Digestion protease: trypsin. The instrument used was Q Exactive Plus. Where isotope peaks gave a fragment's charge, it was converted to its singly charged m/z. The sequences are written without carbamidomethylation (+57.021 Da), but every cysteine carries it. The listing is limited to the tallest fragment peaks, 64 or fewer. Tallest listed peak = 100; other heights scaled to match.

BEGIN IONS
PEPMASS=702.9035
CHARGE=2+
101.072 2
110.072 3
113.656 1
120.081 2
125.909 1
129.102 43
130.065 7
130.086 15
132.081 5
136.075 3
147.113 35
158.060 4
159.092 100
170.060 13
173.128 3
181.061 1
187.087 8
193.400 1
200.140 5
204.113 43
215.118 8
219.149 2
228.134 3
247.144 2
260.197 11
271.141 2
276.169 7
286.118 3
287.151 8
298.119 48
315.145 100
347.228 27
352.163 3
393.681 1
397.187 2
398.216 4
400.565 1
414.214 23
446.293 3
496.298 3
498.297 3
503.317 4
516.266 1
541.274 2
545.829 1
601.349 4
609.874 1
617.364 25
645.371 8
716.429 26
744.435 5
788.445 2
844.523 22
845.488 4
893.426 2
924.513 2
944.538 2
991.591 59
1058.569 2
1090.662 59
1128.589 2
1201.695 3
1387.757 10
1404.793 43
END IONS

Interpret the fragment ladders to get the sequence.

The precursor sits at m/z 702.9035 with charge 2+, so the neutral mass is 1403.792 Da.

y series | from C-terminus | start H2O + H+ (19.018):
y1 147.113: +128.095 = K
y2 260.197: +113.084 = L/I
y3 347.228: +87.031 = S
y4 446.293: +99.065 = V
y5 503.317: +57.024 = G
y6 617.364: +114.047 = N
y7 716.429: +99.065 = V
y8 844.523: +128.094 = K
y9 991.591: +147.068 = F
y10 1090.662: +99.071 = V
Spacing between the final y ion and MH+: 314.14 = a gap that may be Q + W (this step gives no order)

The b ions, taken from the N-terminus, build up from a proton (1.007):
b2 315.145: +314.138 = a gap that may be Q + W (this step gives no order)
b3 414.214: +99.069 = V
b? 788.445: +374.231 = a stretch that the mass alone does not identify
b? 1058.569: +270.124 = a stretch that the mass alone does not identify
From the last b ion up to MH+ less water: 328.22 = a stretch that the mass alone does not identify

Together the steps give <gap 314.138>VFKVNGVSLK, with each open stretch written as its mass. Leu and Ile weigh the same, so both are written L.

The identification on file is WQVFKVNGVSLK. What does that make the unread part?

WQ accounts for the 314.138 gap (calc. 314.138).
The peptide's calculated mass is 1403.793 Da.

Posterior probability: 0.99
Ions assigned: 147.113 is y(1); 260.197 is y(2); 347.228 is y(3); 446.293 is y(4); 503.317 is y(5); 617.364 is y(6); 716.429 is y(7); 844.523 is y(8); 991.591 is y(9); 496.298 is y(9)^2+; 1090.662 is y(10); 545.829 is y(10)^2+; 315.145 is b(2); 414.214 is b(3); 788.445 is b(6); 1058.569 is b(9); 129.102 is y(1)-H2O; 130.086 is y(1)-NH3; 1201.695 is y(11)-NH3; 601.349 is y(11)-NH3^2+; 298.119 is b(2)-NH3; 397.187 is b(3)-NH3; 1128.589 is b(10)-NH3; 287.151 is a(2); 1404.793 is parent; 200.140 is int. QV-CO; 219.149 is int. VF-CO; 228.134 is int. QV; 247.144 is int. VF; 271.141 is int. VNG; 276.169 is int. FK; 101.072 is immonium Q; 120.081 is immonium F; 159.092 is immonium W